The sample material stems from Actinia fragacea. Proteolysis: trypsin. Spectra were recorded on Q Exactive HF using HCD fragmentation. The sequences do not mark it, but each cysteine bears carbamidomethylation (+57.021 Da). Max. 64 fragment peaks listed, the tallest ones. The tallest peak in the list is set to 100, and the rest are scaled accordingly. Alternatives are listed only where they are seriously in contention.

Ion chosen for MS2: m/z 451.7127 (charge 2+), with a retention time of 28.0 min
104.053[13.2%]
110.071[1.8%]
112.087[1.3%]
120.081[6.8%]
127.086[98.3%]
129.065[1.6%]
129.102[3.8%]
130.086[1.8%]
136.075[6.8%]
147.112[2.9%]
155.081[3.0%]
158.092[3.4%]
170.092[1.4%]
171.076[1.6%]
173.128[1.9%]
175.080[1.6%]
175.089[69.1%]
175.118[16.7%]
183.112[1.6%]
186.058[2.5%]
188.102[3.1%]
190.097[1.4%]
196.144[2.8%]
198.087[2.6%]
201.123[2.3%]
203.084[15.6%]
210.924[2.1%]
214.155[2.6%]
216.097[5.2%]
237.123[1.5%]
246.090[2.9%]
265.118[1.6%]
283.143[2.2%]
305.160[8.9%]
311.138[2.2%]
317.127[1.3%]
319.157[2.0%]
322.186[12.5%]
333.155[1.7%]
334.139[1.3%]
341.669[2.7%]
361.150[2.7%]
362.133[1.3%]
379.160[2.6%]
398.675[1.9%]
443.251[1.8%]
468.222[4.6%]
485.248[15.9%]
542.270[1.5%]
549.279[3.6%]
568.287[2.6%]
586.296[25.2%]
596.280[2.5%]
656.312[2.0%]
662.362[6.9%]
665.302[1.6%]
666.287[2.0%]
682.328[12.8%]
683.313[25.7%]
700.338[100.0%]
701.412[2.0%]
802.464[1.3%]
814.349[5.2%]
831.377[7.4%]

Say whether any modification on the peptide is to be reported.
No, none.

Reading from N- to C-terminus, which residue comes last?
Arginine, symbol R.

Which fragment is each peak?
175.118 = y1 +R; 322.186 = y2 +F; 485.248 = y3 +Y; 586.296 = y4 +T; 700.338 = y5 +N; 831.377 = y6 +M; 203.084 = b2 +AM; 317.127 = b3 +N; 158.092 = y1-NH3; 305.160 = y2-NH3; 468.222 = y3-NH3; 568.287 = y4-H2O; 682.328 = y5-H2O; 683.313 = y5-NH3; 341.669 = y5-H2O^2+; 814.349 = y6-NH3; 175.089 = a2; 188.102 = internal NT-CO; 198.087 = internal NT-H2O; 216.097 = internal NT; 237.123 = internal TY-CO; 246.090 = internal MN; 265.118 = internal TY; 283.143 = internal YF-CO; 311.138 = internal YF; 361.150 = internal NTY-H2O; 379.160 = internal NTY; 104.053 = imm M; 112.087 = imm R-NH3; 120.081 = imm F; 136.075 = imm Y

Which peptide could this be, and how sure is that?
1. AMNTYFR, probability 99%

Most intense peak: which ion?
Ion: y5. m/z: 700.338. Corresponds to the last 5 residues (NTYFR), charge 1+.